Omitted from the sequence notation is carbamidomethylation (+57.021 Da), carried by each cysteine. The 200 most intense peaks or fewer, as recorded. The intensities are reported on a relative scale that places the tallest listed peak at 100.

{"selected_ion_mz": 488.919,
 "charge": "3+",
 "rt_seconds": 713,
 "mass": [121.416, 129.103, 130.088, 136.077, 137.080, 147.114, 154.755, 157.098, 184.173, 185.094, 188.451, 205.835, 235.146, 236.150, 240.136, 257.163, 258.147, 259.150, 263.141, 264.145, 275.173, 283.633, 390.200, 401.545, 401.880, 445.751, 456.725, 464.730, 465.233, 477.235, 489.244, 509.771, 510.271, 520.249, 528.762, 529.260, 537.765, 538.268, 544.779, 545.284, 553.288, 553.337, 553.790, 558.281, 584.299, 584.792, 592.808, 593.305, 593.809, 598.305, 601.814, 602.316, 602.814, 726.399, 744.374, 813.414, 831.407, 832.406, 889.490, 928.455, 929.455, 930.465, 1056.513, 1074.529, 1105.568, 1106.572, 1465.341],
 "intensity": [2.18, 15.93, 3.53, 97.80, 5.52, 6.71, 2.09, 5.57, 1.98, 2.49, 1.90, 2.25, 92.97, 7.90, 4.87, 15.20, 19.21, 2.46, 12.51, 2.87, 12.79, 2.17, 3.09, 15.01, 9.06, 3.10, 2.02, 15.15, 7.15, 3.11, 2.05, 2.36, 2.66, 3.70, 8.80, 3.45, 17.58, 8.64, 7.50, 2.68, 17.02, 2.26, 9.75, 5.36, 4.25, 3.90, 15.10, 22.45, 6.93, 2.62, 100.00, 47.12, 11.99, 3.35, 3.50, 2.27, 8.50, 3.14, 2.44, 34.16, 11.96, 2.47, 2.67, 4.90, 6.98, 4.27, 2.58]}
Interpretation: YVPSEQRKSDQK (0.99)
PTMs: none
Chemical formula: C62H101N19O22
Share of listed intensity explained: 76%
Backbone bonds with an ion: 8 of 11
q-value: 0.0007
From protein: Large ribosomal subunit protein eL6 (LOC113503104, A0A7E5WJ27)
Annotated peaks: 129.103 y1-H2O, 130.088 y1-NH3, 136.077 imm. Y, 137.080 imm. Y M+1, 147.114 y1, 157.098 int(PS-CO), 185.094 int(PS), 235.146 a2, 236.150 a2 M+1, 257.163 y2-H2O, 258.147 y2-NH3, 259.150 y2-NH3 M+1, 263.141 b2, 264.145 b2 M+1, 275.173 y2, 390.200 y3, 401.545 y10+++, 401.880 y10+++ M+1, 477.235 y4, 509.771 y8++, 510.271 y8++ M+1, 544.779 y9-NH3++, 545.284 y9-NH3++ M+1, 553.288 y9++, 553.790 y9++ M+1, 592.808 y10-H2O++, 593.305 y10-NH3++, 593.809 y10-NH3++ M+1, 601.814 y10++, 602.316 y10++ M+1, 602.814 y10++ M+2, 726.399 int(PSEQRK), 889.490 y7, 1105.568 y9, 1106.572 y9 M+1

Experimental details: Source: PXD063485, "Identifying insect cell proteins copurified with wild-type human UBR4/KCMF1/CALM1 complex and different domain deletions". The biological source of the sample is Trichoplusia ni. The sample: strain: High Five cells; material: purified recombinant human UBR4/KCMF1/CALM1 complex with copurified insect proteins; extract: HisTrap affinity and size-exclusion purification. The proteins underwent trypsin digestion. The measurements used Orbitrap Exploris 480 as the mass spectrometer and HCD for fragmentation.